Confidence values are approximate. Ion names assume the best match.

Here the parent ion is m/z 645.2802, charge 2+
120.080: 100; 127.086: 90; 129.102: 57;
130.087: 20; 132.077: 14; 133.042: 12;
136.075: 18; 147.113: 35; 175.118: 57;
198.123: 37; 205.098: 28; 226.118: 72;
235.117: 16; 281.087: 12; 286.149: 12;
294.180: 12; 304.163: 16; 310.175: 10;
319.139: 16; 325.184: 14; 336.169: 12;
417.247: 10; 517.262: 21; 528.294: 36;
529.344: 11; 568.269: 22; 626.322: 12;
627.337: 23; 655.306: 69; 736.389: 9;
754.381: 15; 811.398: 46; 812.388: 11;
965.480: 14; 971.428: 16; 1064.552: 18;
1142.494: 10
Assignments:
* 147.113 = y_1 +K
* 310.175 = y_2 +Y
* 568.269 = y_5 +GSN
* 655.306 = y_6 +S
* 754.381 = y_7 +V
* 811.398 = y_8 +G
* 971.428 = y_9 +C[Carbamidomethyl]
* 1142.494 = y_11 +GN
* 205.098 = b_2 +FG
* 319.139 = b_3 +N
* 129.102 = y_1-H2O
* 130.087 = y_1-NH3
* 120.080 = imm F
* 133.042 = imm C(cam)
* 136.075 = imm Y
Assignment: FGNC[Carbamidomethyl]GVSGSNYK (confidence 0.99)
Modified residues: carbamidomethylation on C4
Chemical formula: C54H80N16O19S
Explained intensity: 47%
Cleavages seen: 9 of 11
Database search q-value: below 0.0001
From protein: ADAM metallopeptidase domain 9 (Adam9, A0ABK0LPS1)
Residues: 550-561
Protein's organism: Rattus norvegicus

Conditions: The sample analysed here came from Rattus norvegicus. Protein digestion was performed with trypsin. Tandem mass spectra were obtained on Q Exactive.